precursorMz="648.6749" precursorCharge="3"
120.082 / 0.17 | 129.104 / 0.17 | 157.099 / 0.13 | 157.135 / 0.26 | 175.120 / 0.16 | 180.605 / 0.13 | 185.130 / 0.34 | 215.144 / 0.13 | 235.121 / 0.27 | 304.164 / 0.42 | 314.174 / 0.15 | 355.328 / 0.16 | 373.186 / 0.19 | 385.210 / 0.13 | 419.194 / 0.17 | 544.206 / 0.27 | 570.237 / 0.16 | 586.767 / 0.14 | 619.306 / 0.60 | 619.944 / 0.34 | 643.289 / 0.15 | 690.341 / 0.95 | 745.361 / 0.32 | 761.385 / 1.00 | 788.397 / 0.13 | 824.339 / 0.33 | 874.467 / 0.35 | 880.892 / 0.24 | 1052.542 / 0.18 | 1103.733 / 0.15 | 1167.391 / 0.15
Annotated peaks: y1 (175.120), y2 (304.164), y3 (419.194), y5 (619.306), y6 (690.341), y7 (761.385), y8 (874.467), b2 (185.130), b3 (314.174), b4 (385.210), b11-H2O (1052.542), a2 (157.135)
ID: LAEALDGLGETLAASLDER (prob. 99%)
PTMs: none | Precursor error: +9.3 ppm | Intensity explained: 56% | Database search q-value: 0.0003 | Protein match: Uncharacterized protein (C3Y92_19130, A0A4P6HUQ9)

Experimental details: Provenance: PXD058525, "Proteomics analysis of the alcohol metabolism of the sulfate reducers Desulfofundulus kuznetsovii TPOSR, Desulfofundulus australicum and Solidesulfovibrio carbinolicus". Recorded for this sample: material: cells; genotype: wild type; treatment: electron donor: methanol; dose: 20 mM; medium: sulfate basal medium with cobalt and vitamin B12; time: mid-exponential phase. Protease: trypsin. Spectra were recorded on Orbitrap Exploris 480 using HCD fragmentation.